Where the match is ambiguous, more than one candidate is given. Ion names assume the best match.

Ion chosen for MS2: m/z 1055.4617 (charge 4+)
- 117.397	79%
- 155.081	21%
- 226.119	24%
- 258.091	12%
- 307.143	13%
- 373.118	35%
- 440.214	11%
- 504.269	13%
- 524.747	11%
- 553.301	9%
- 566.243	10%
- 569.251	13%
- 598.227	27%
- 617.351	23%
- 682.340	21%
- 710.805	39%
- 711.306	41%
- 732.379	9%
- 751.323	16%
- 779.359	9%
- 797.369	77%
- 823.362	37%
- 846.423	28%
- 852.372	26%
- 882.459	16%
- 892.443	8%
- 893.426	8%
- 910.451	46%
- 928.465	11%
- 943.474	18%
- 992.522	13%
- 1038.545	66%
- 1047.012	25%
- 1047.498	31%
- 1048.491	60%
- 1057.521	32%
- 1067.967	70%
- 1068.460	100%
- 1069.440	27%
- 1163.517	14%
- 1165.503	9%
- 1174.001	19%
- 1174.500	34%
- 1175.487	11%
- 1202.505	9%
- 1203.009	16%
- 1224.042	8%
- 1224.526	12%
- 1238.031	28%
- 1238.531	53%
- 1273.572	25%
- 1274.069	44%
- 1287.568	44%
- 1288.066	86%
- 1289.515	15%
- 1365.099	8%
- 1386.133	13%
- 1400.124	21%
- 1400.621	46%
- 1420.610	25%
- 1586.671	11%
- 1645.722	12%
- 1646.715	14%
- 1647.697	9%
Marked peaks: 307.143: y(2) +C[+57.0215]K, 566.243: y(4) +C[+57.0215]V, 751.323: y(6) +GQ, 852.372: y(7) +T, 1048.491: y(9) +PV, 524.747: y(9)²⁺, 1163.517: y(10) +D, 1420.610: y(12) +PC[+57.0215], 710.805: y(12)²⁺, 1645.722: y(15) +PGA, 823.362: y(15)²⁺, 1067.967: b(18)²⁺, 1174.001: b(20)²⁺ +PD, 1202.505: b(21)²⁺ +G, 1238.031: b(22)²⁺ +A, 1287.568: b(23)²⁺ +V, 1400.124: b(26)²⁺ +PGA, 1165.503: b(20)-NH3²⁺, 226.119: internal PGA, 373.118: internal C[+57.0215]DP, 440.214: internal PDGAV, 598.227: internal PGAPC[+57.0215]D, 711.306: y(12)²⁺+i, 1068.460: b(18)²⁺+i, 1174.500: b(20)²⁺+i, 1203.009: b(21)²⁺+i, 1238.531: b(22)²⁺+i, 1288.066: b(23)²⁺+i, 1400.621: b(26)²⁺+i, 1646.715: y(15)+i
Suggested sequence: NRRPGASIQETC[+57.0215]ISC[+57.0215]EC[+57.0215]DPDGAVPGAPC[+57.0215]DPVTGQC[+57.0215]VC[+57.0215]K
Confidence: highly likely, 90%
Molecular formula: C167H272N54O62S6 | Precursor error: +1.5 ppm | Taxon: Homo sapiens | Neutral mass: 4217.818 Da

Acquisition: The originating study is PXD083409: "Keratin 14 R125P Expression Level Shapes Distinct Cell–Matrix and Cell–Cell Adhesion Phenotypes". Organism(s): Homo sapiens. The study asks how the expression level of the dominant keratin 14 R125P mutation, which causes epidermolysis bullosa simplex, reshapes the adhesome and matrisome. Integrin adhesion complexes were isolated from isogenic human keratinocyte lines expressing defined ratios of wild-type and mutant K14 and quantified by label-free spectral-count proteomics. Sample conditions: material: integrin adhesion complexes from keratinocytes; time: 72 h culture; extract: DTBP-crosslinked integrin adhesion complex isolation, in-gel trypsin digestion. Protease: trypsin. Measurements were performed with Q Exactive HF as the instrument.